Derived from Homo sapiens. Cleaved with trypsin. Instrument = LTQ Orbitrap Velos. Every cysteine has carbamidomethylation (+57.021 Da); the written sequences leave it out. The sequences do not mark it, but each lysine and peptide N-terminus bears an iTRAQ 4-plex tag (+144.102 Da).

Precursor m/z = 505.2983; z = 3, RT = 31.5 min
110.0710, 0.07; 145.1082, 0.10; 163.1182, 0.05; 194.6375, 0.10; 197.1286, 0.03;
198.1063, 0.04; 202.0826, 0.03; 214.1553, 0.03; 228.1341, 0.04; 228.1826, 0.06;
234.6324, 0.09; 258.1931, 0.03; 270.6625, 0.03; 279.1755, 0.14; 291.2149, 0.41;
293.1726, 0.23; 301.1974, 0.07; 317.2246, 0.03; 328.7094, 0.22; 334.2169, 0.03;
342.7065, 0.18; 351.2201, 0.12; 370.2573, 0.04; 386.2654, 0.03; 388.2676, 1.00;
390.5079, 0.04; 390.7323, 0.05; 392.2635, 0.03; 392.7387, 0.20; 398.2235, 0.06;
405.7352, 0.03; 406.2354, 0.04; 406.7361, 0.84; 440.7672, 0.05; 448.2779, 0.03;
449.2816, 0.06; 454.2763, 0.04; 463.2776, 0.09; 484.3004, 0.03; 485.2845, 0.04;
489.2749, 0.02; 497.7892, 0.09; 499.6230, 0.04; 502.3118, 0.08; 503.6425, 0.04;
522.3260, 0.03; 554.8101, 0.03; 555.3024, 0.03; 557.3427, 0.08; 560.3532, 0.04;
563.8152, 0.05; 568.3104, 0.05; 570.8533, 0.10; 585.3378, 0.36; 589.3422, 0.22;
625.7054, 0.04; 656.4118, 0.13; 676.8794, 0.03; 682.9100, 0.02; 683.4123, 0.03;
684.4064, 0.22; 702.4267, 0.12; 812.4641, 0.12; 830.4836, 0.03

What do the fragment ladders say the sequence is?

Precursor m/z = 505.2983, charge = 3+, neutral mass = 1512.873 Da.

The y ladder begins at 19.018 (water plus a proton) and is read from the C-terminus:
y1 291.2149: +272.1971 = K(+144.10)
y2 388.2676: +97.0527 = P
y3 502.3118: +114.0442 = N
y4 589.3422: +87.0304 = S
y5 702.4267: +113.0845 = L/I
y6 830.4836: +128.0569 = Q
From the last y ion to the whole peptide (MH+): 683.40 = unidentified residues

Take a proton (1.007) as the start and read the b series from the N-terminus:
b2 448.2779: +447.2706 = a gap, perhaps F + R, after taking off the terminal +144.10
b3 585.3378: +137.0599 = H
b4 684.4064: +99.0686 = V
b5 812.4641: +128.0577 = Q

These singly charged ions give only part of the sequence: [gap 447.2706]HVQLSNPK. Each L may be isoleucine.

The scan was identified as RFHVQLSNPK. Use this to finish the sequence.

447.2706: (itraq4)-RF, 447.272 by calculation
Peptide mass: 1512.877 Da (calculated).

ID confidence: high, 99%
Labelled peaks:
ion	m/z
y2	388.27
b5(2+)	406.74
y1	291.21
b3	585.34
b3(2+)	293.17
b4	684.41
y4	589.34
b4(2+)	342.71
a4	656.41
y5	702.43
b5	812.46
y2(2+)	194.64
cleaved tag	145.11
b7-18(2+)	497.79
b6(2+)	463.28
y3	502.31
a3	557.34
imm. H	110.07
b5-17(2+)	398.22
b8(2+)	563.82
b3-17	568.31
b6-18(2+)	454.28
y2-18	370.26
VQ internal	228.13
y3-17	485.28
parent-17(3+)	499.62
y3-18	484.30
SN internal	202.08
b8-17(2+)	555.30
y6	830.48
b2	448.28
b8-18(2+)	554.81